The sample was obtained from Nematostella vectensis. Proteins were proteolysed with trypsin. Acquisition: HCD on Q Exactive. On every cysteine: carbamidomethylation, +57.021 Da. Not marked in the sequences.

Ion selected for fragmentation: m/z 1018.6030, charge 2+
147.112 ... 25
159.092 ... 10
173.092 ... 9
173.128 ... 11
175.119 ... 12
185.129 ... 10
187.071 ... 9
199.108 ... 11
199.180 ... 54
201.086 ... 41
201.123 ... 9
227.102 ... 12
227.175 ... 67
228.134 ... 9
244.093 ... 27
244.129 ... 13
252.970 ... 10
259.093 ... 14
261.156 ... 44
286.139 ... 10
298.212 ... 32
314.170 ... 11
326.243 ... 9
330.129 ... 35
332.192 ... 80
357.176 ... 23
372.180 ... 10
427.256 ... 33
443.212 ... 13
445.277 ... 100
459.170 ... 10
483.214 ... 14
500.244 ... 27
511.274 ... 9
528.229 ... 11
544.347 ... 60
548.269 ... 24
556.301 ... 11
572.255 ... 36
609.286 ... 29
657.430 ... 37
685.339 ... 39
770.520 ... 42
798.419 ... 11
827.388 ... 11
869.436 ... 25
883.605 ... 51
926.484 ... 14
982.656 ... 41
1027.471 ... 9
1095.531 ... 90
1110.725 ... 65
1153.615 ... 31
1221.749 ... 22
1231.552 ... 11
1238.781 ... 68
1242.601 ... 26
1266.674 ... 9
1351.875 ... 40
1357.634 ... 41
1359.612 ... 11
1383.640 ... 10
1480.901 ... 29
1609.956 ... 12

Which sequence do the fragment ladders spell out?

Precursor neutral mass is 2035.191 Da (m/z 1018.6030, charge state 2+).

Reading the y ions from the C-terminus, with water plus a proton (19.018) as the start:
y1 147.112: +128.094 = K
y2 261.156: +114.044 = N
y3 332.192: +71.036 = A
y4 445.277: +113.085 = L/I
y5 544.347: +99.070 = V
y6 657.430: +113.083 = L/I
y7 770.520: +113.090 = L/I
y8 883.605: +113.085 = L/I
y9 982.656: +99.051 = V
y10 1110.725: +128.069 = Q
y11 1238.781: +128.056 = Q
y12 1351.875: +113.094 = L/I
y13 1480.901: +129.026 = E
y14 1609.956: +129.055 = E
Gap from the last y ion to MH+: 426.24 = a gap (residues unknown)

b series, reading in from the N-terminus, initial value a proton (1.007):
b2 227.175: +226.168 = maybe L/I + L/I
b3 298.212: +71.037 = A
b4 427.256: +129.044 = E
b5 556.301: +129.045 = E
b6 685.339: +129.038 = E
b7 798.419: +113.080 = L/I
b8 926.484: +128.065 = Q
b10 1153.615: +227.131 = a gap, perhaps A + R, or L/I + N, or Q + V

These singly charged ions give only part of the sequence: [226.168 Da]AEEELQQVLLLVLANK. Any L could be I.

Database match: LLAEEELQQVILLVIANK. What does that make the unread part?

226.168 Da is LL, whose residues add up to 226.168.
Its calculated mass is 2035.193 Da, and the precursor gives 2035.191.

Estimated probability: 0.99
Assignments:
147.112,y1
173.092,int AE-CO
185.129,int LA
199.180,a2
201.086,int AE
227.175,b2
228.134,int QV
244.129,y2-NH3
259.093,int EE
261.156,y2
298.212,b3
314.170,int LAE
326.243,int VIL
330.129,int AEE
332.192,y3
427.256,b4
443.212,int LAEE
445.277,y4
459.170,int AEEE
544.347,y5
556.301,b5
657.430,y6
685.339,b6
770.520,y7
798.419,b7
883.605,y8
926.484,b8
982.656,y9
1110.725,y10
1153.615,b10
1221.749,y11-NH3
1238.781,y11
1266.674,b11
1351.875,y12
1480.901,y13
1609.956,y14
Likely interfering peptide: SLGQNPTEAELQDMINEVDADGNGTIDFPEFLTMMAR (4+, m/z 1018.22): y1 175.119, b2 201.123, b5 500.244, y5 609.286, b8 827.388, y7 869.436, b10 1027.471, y9 1095.531, y10 1242.601, y11 1357.634, b13 1383.640